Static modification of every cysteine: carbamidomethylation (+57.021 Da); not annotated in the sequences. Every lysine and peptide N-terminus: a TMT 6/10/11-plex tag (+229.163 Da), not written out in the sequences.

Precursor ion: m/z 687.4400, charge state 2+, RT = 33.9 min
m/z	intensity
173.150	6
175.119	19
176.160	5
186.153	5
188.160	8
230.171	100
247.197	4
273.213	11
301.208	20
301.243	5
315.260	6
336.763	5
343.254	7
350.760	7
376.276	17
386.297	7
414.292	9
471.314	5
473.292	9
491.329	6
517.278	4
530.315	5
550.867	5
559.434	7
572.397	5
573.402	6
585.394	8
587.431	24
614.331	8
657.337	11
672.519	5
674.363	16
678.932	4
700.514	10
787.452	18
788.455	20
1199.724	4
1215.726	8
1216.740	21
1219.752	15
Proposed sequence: KLPPSFAR
Conf.: 99%
Theoretical neutral mass: 1372.8597 Da; Cleavages seen: 4 of 7; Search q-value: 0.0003; From protein: Titin (Ttn, A2ASS6)
Ions assigned:
y1	175.119
intact tag	230.171
b5++	491.329
a1	559.434
b1	587.431
y6-NH3	657.337
a2	672.519
y6	674.363
parent-NH3++	678.932
b2	700.514
y7	787.452

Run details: The sample derives from Mus musculus. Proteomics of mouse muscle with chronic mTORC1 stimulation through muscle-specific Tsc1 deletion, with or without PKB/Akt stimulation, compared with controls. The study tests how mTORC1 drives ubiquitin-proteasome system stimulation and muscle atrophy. Recorded for this sample: material: skeletal muscle. Proteins were cut into peptides with trypsin. Measured on Q Exactive HF.